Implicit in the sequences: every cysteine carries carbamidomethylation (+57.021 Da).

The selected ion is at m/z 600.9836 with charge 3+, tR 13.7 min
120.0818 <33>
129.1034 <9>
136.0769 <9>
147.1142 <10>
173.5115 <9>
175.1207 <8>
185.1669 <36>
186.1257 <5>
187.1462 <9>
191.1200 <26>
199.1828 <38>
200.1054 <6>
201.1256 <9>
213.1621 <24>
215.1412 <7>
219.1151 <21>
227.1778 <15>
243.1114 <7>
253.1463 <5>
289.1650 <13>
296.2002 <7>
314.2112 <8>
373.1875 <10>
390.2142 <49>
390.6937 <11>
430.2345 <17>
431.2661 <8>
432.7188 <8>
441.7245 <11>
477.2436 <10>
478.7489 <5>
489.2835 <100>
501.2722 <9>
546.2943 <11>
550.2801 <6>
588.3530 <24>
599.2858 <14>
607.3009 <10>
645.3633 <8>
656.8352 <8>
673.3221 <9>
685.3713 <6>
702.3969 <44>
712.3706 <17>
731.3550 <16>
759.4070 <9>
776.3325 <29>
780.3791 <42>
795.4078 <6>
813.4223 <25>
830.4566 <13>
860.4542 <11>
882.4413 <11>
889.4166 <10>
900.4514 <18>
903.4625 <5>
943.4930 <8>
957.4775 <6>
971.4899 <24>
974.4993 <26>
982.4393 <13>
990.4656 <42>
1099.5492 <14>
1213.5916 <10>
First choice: SERPELTSAQNVVTGGR
Confidence in the match: confident
Formula: C73H125N25O28
Precursor mass error: +9.1 ppm
Intensity explained: 48%
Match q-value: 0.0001
Source protein: Probable electron transfer flavoprotein subunit alpha, mitochondrial (AIM45, Q12480)
Protein's organism: Saccharomyces cerevisiae
Peak labels: [(175.1207, "y_1"), (187.1462, "int LT-CO"), (200.1054, "int AQ"), (201.1256, "int VT"), (215.1412, "int LT"), (243.1114, "int QN"), (289.1650, "y_3"), (373.1875, "b_3"), (390.2142, "y_4"), (441.7245, "b_8-H2O 2+"), (477.2436, "b_9-H2O 2+"), (489.2835, "y_5"), (550.2801, "b_10 2+"), (588.3530, "y_6"), (599.2858, "b_5"), (607.3009, "b_11 2+"), (656.8352, "b_12 2+"), (685.3713, "y_7-NH3"), (702.3969, "y_7"), (712.3706, "b_6"), (795.4078, "b_7-H2O"), (813.4223, "b_7"), (830.4566, "y_8"), (882.4413, "b_8-H2O"), (900.4514, "b_8"), (943.4930, "a_9"), (971.4899, "b_9"), (1099.5492, "b_10"), (1213.5916, "b_11")]

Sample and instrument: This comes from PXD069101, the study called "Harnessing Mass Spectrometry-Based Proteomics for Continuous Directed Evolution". The sample was obtained from Saccharomyces cerevisiae. Conditions of this sample: method: nano C18 LC, Orbitrap Fusion DDA, label-free. Digested with trypsin. Method used for fragmentation: HCD.